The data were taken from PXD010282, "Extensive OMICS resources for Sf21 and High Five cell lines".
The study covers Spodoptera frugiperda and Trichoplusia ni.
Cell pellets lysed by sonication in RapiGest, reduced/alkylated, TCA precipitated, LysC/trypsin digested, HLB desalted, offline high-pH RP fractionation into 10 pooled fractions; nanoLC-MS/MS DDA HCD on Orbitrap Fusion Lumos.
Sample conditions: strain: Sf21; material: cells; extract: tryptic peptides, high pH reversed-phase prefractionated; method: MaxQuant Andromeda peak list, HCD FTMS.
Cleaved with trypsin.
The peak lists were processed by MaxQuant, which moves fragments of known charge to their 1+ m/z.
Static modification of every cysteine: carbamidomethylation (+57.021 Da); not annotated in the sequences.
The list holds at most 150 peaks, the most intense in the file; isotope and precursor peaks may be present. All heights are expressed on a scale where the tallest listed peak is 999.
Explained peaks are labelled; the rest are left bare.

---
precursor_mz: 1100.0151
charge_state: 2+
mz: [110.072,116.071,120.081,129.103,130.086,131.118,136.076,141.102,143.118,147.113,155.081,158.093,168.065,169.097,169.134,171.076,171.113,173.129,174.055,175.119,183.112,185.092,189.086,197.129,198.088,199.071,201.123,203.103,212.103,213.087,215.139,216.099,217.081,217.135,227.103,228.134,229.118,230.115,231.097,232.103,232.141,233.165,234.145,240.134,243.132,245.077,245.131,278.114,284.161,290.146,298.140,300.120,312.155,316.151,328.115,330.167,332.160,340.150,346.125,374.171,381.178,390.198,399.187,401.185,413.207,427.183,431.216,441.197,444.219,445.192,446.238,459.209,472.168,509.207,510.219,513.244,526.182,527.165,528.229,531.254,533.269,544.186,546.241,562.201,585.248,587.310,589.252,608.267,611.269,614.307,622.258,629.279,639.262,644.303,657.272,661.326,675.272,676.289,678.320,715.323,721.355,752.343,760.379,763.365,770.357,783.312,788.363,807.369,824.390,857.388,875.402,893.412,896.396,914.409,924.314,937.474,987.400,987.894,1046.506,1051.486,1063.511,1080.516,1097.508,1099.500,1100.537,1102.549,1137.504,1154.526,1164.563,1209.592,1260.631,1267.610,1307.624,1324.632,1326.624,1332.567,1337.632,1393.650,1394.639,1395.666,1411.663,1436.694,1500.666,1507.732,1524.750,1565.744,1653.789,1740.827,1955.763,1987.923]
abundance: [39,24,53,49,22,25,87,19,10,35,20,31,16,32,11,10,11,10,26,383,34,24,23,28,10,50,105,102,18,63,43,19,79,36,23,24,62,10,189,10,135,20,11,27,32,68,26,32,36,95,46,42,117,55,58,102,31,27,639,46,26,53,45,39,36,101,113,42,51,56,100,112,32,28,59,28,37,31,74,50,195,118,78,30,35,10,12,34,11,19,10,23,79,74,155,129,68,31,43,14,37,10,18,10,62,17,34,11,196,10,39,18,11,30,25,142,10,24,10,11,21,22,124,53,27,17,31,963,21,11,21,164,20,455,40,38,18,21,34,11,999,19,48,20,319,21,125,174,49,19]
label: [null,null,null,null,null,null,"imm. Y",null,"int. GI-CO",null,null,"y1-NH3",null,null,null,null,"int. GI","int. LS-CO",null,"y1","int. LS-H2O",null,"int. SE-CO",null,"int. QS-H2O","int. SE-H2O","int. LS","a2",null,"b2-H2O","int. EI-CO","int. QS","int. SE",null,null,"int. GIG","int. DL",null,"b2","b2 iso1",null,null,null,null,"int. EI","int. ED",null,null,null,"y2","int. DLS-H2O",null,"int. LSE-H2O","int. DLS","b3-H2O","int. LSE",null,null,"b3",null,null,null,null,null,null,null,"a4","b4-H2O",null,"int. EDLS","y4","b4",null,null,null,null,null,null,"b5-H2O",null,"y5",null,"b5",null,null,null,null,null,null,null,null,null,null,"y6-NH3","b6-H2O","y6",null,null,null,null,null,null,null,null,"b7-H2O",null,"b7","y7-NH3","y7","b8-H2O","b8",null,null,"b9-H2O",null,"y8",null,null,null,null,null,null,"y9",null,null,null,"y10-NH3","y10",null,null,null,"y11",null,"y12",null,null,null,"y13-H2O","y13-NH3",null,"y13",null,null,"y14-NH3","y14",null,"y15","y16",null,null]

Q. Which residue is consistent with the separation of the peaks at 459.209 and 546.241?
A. Subtraction gives 87.032, which matches the residue mass of serine (S) (87.032).

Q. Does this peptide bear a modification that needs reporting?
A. No.

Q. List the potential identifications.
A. TEDLSEISGIGCLYQSGVDR
Estimated probability: 99%

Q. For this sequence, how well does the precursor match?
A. That is an error of -0.2 ppm, since the calculated m/z is 1100.0153.

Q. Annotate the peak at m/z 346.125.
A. The annotation at m/z 346.125 is b3, which stands for the first 3 residues (TED), charge 1+.

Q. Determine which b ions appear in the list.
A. b2, b3, b4, b5, b7 and b8.